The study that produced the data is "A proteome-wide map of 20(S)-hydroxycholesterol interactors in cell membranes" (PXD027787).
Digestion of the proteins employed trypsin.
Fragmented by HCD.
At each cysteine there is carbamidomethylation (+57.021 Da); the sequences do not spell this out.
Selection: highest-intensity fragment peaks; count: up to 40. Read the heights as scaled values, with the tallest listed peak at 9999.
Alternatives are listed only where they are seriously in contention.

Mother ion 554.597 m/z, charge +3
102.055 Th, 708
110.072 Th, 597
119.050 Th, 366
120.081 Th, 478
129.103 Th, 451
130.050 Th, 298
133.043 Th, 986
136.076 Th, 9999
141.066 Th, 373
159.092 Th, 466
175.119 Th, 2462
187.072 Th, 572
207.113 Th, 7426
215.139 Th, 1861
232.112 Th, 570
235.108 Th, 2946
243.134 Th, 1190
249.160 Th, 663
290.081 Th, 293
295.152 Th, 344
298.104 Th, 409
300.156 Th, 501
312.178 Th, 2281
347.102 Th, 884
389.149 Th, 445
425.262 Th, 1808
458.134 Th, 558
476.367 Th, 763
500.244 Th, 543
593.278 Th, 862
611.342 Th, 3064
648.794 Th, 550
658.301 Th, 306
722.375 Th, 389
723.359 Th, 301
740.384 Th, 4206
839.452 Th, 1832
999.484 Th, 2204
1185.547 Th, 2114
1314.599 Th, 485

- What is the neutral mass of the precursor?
  1660.769 Da [(m/z − 1.00728) × 3].

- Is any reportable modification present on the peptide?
  No, none to report.

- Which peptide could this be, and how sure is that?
  1. AYLEGECVEWLHR [confident, 99%]

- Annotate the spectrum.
  136.076,immonium Y
207.113,a_2
740.384,y_5
611.342,y_4
235.108,b_2
175.119,y_1
312.178,y_2
999.484,y_7
1185.547,y_9
215.139,internal LE-CO
839.452,y_6
425.262,y_3
243.134,internal LE
133.043,immonium C(cam)
347.102,internal GEC
593.278,y_9++
102.055,immonium E
110.072,immonium H
187.072,internal EG
648.794,y_10-H2O++
500.244,y_7++
300.156,internal LEG
1314.599,y_10
159.092,immonium W
389.149,internal ECV
722.375,y_5-H2O
295.152,y_2-NH3
723.359,y_5-NH3
290.081,internal EC